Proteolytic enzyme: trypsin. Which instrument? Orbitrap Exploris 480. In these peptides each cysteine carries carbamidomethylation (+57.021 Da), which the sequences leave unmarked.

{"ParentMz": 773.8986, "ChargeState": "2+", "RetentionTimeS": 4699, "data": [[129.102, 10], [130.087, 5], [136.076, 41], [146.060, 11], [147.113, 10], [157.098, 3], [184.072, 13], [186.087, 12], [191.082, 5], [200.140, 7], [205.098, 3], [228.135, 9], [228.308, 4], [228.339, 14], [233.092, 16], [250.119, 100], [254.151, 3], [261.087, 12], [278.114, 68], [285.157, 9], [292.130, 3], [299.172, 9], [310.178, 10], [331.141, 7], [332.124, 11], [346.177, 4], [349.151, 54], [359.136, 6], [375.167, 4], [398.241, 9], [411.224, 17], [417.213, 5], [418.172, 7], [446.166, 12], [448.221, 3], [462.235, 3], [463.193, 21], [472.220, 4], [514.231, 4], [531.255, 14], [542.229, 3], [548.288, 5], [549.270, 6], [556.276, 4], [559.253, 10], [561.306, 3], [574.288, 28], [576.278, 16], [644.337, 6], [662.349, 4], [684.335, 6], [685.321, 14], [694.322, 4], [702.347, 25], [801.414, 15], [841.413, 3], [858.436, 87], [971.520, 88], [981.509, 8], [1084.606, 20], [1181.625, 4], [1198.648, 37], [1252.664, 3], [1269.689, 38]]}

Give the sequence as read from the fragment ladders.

The 2+ precursor ion, m/z 773.8986, has neutral mass 1545.783 Da.

In the y series, reading runs from the C-terminus and begins at water plus a proton (19.018):
y1 147.113: +128.095 = K
y2 310.178: +163.065 = Y
y3 411.224: +101.046 = T
y4 574.288: +163.064 = Y
y5 702.347: +128.059 = Q
y6 801.414: +99.067 = V
y7 858.436: +57.022 = G
y8 971.520: +113.084 = L/I
y9 1084.606: +113.086 = L/I
y10 1198.648: +114.042 = N
y11 1269.689: +71.041 = A
MH+ exceeds the last y ion by 277.10, corresponding to a mass that would fit N + Y

b fragments, read from the N-terminus, starting with one proton (1.007):
b2 278.114: +277.107 = a mass that would fit N + Y
b3 349.151: +71.037 = A
b4 463.193: +114.042 = N
b5 576.278: +113.085 = L/I

From these steps alone: (277.107 Da)ANLLGVQYTYK. L = Leu or Ile.

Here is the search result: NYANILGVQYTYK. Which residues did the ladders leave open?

277.107 = NY (calculated 277.106)
Its calculated mass is 1545.783 Da, and the precursor gives 1545.783.

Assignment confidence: 0.99
Identified fragments: 250.119 = a2, 971.520 = y8, 858.436 = y7, 278.114 = b2, 349.151 = b3, 136.076 = Imm-Y, 1269.689 = y11, 1198.648 = y10, 574.288 = y4, 702.347 = y5, 463.193 = b4, 1084.606 = y9, 411.224 = y3, 576.278 = b5, 801.414 = y6, 685.321 = y5-NH3, 261.087 = b2-NH3, 446.166 = b4-NH3, 186.087 = internal-AN, 332.124 = b3-NH3, 310.178 = y2, 129.102 = y1-H2O, 559.253 = b5-NH3, 147.113 = y1, 228.135 = internal-NI, 285.157 = internal-GVQ, 299.172 = internal-ANI, 398.241 = internal-NILG, 331.141 = b3-H2O, 200.140 = internal-NI-CO, 684.335 = y5-H2O, 130.087 = y1-NH3, 556.276 = y4-H2O, 1181.625 = y10-NH3, 1252.664 = y11-NH3, 448.221 = internal-GVQY, 292.130 = internal-QY, 157.098 = internal-GV, 841.413 = y7-NH3, 462.235 = internal-YANI